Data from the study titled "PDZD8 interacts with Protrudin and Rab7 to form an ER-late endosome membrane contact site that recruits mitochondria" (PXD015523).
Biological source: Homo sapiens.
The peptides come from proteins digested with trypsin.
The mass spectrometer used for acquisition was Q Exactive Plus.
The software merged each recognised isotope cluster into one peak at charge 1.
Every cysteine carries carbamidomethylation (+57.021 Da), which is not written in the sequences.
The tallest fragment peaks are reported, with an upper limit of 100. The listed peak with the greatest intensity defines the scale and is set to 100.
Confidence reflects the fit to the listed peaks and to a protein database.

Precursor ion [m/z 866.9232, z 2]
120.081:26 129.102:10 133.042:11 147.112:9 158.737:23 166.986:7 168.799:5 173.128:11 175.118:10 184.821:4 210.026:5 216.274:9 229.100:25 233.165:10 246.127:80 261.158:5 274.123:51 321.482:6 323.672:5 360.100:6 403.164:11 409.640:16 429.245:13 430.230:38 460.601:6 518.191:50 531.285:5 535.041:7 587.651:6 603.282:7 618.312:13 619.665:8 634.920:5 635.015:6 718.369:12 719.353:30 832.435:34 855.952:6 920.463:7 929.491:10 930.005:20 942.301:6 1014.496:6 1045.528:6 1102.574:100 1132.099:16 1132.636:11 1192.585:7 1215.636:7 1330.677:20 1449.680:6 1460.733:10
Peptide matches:
1. CLEDLGNVLTSTPN(+0.98)AK	strong
PTMs: deamidation on N14
Theoretical neutral mass: 1731.8349 Da
Intensity explained: 58%
Taxon: Homo sapiens
Neutral mass: 1731.832 Da
Residues whose order the peaks leave open: C1-L2, G6-V8, P13-A15
Annotated peaks:
y1-H2O: 129.102
a1: 133.042
y1: 147.112
a2: 246.127
b2: 274.123
b3: 403.164
y4: 430.230
b4: 518.191
y5: 531.285
y6: 618.312
y7: 719.353
y8: 832.435
b9: 1014.496
y11: 1102.574
y12: 1215.636
y13: 1330.677